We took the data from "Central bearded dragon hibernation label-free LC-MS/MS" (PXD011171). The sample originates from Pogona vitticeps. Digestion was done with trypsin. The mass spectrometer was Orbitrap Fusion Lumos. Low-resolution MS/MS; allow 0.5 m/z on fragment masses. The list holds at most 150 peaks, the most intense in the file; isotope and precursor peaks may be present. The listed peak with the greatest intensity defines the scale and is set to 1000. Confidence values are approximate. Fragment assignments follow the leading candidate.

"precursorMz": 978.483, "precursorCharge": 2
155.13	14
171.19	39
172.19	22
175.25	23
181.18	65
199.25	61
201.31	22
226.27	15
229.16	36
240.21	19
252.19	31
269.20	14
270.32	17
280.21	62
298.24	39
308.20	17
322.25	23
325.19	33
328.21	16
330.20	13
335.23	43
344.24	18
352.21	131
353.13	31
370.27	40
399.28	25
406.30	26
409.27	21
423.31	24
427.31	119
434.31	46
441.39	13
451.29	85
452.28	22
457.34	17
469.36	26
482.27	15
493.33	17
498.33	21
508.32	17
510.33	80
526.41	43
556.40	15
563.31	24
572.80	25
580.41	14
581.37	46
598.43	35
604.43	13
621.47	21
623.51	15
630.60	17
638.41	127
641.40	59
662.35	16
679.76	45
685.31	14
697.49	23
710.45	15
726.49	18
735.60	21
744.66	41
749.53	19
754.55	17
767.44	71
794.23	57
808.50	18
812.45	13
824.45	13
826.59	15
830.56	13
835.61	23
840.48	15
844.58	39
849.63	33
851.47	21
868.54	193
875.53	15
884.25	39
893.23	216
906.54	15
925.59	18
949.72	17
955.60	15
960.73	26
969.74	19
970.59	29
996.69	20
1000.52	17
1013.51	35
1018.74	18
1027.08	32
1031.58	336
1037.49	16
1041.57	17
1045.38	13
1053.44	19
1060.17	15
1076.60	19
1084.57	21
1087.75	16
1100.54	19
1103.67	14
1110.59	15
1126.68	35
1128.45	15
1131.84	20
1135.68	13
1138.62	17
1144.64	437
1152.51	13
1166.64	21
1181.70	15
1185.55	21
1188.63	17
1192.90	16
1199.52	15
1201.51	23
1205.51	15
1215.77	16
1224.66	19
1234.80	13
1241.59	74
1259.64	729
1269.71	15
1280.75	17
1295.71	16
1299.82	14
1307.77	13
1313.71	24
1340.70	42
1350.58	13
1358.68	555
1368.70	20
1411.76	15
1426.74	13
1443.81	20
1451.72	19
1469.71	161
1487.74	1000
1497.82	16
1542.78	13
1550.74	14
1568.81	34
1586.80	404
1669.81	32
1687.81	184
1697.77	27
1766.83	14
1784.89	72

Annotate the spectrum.
175.25 is y1 +R, 322.25 is y2 +F, 510.33 is y4 +GM, 638.41 is y5 +K, 767.44 is y6 +E, 868.54 is y7 +T, 1031.58 is y8 +Y, 1144.64 is y9 +L, 572.80 is y9^2, 1259.64 is y10 +D, 1358.68 is y11 +V, 1487.74 is y12 +E, 1586.80 is y13 +V, 1687.81 is y14 +T, 844.58 is y14^2, 1784.89 is y15 +P, 893.23 is y15^2, 370.27 is b4, 469.36 is b5 +V, 598.43 is b6 +E, 697.49 is b7 +V, 851.47 is y7-NH3, 1013.51 is y8-H2O, 1126.68 is y9-H2O, 1241.59 is y10-H2O, 1340.70 is y11-H2O, 1469.71 is y12-H2O, 1568.81 is y13-H2O, 1669.81 is y14-H2O, 252.19 is b3-NH3, 352.21 is b4-H2O, 451.29 is b5-H2O, 581.37 is b6-NH3

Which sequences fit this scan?
GNPTVEVDLYTEKGMFR [high, 99%]

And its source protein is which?
Alpha-enolase (ENO2, A0A6J0UNW7), residues 16 to 32.

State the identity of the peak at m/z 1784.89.
Peak at m/z 1784.89, assigned y15: the last 15 residues (PTVEVDLYTEKGMFR), charge 1+.